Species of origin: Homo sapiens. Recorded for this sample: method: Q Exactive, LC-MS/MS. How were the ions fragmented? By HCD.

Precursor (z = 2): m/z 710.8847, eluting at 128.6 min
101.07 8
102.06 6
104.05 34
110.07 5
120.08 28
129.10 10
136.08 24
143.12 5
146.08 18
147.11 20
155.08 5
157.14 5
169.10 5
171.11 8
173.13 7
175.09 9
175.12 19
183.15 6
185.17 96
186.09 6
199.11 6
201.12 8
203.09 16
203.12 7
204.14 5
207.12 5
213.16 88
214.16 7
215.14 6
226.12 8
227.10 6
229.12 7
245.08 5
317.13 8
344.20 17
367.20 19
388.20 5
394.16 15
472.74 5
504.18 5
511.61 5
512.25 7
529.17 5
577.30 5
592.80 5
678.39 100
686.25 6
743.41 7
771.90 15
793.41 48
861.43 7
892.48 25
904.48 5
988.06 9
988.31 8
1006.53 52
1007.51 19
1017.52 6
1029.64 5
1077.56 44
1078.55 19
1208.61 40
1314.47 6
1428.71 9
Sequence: LVMANVDPTIGYK [near certain]
Modified residues: none
Elemental formula: C64H105N15O19S
Error: +8.2 ppm
Protein match: Short/branched chain specific acyl-CoA dehydrogenase, mitochondrial (ACADSB, P45954)
Neutral mass: 1419.755 Da
Stretches of unproven order: L1-V2, P8-I10, G11-Y12
Fragment annotation:
101.07 8 unknown
102.06 6 unknown
104.05 34 imm(M)
110.07 5 unknown
120.08 28 unknown
129.10 10 y(1)-18
136.08 24 imm(Y)
143.12 5 int(IG-28)
146.08 18 unknown
147.11 20 y(1)
155.08 5 unknown
157.14 5 unknown
169.10 5 unknown
171.11 8 int(IG)
173.13 7 unknown
175.09 9 int(MA-28)
175.12 19 unknown
183.15 6 unknown
185.17 96 a(2)
186.09 6 int(AN)
199.11 6 int(PT)
201.12 8 unknown
203.09 16 int(MA)
203.12 7 unknown
204.14 5 unknown
207.12 5 unknown
213.16 88 b(2)
214.16 7 b(2) M+1
215.14 6 int(TI)
226.12 8 unknown
227.10 6 unknown
229.12 7 unknown
245.08 5 unknown
317.13 8 int(MAN)
344.20 17 b(3)
367.20 19 y(3)
388.20 5 y(7)-18(2+)
394.16 15 unknown
472.74 5 unknown
504.18 5 unknown
511.61 5 unknown
512.25 7 b(5)-17
529.17 5 unknown
577.30 5 unknown
592.80 5 unknown
678.39 100 y(6)
686.25 6 unknown
743.41 7 unknown
771.90 15 unknown
793.41 48 y(7)
861.43 7 unknown
892.48 25 y(8)
904.48 5 unknown
988.06 9 unknown
988.31 8 unknown
1006.53 52 y(9)
1007.51 19 unknown
1017.52 6 unknown
1029.64 5 unknown
1077.56 44 y(10)
1078.55 19 unknown
1208.61 40 y(11)
1314.47 6 unknown
1428.71 9 unknown